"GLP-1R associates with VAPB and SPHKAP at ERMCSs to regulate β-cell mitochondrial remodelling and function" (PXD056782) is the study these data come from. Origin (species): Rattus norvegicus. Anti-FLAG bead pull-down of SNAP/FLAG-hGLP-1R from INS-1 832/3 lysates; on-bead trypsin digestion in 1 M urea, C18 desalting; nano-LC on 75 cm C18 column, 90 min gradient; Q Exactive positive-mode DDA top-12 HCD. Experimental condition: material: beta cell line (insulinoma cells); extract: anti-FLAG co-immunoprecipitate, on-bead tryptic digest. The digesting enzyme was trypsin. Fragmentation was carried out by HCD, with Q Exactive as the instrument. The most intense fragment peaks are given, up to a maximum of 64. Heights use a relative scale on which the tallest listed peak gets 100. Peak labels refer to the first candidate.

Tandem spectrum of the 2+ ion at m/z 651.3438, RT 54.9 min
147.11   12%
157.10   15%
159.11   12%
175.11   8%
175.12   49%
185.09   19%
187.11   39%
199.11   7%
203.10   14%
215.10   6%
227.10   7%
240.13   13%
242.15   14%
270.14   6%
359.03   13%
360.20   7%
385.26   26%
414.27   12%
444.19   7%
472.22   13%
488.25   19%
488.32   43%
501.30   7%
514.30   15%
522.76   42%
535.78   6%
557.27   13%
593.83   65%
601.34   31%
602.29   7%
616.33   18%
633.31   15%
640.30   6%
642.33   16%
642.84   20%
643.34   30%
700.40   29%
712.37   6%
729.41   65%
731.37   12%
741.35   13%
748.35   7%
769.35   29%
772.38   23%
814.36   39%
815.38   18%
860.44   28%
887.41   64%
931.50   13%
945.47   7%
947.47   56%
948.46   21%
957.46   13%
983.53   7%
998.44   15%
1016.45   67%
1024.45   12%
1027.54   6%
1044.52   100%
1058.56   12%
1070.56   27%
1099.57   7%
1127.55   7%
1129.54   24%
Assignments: 175.12: y1+, 187.11: a2+, 215.10: b2+, 488.32: y4+, 535.78: y10-NH3++, 593.83: y11++, 602.29: b6+, 642.33: precursor-H2O++, 642.84: precursor-NH3++, 700.40: y6+, 814.36: b8+, 983.53: y9-NH3+, 1070.56: y10-NH3+, 1099.57: a11+, 1127.55: b11+
Match: DVSGSRPDLSLR, probability 90%
Elemental formula: C53H92N18O20
Monoisotopic mass: 1300.6735 Da
Error: -0.4 ppm
Matched intensity: 27%
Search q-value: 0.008
Taxon: Rattus norvegicus
Neutral mass: 1300.673 Da
Likely also present: SSLEDEEEPIR/2 at m/z 652.30, with 385.26: y3+, 514.30: y4+, 643.34: y5+, 772.38: y6+, 887.41: y7+, 1016.45: y8+, 1129.54: y9+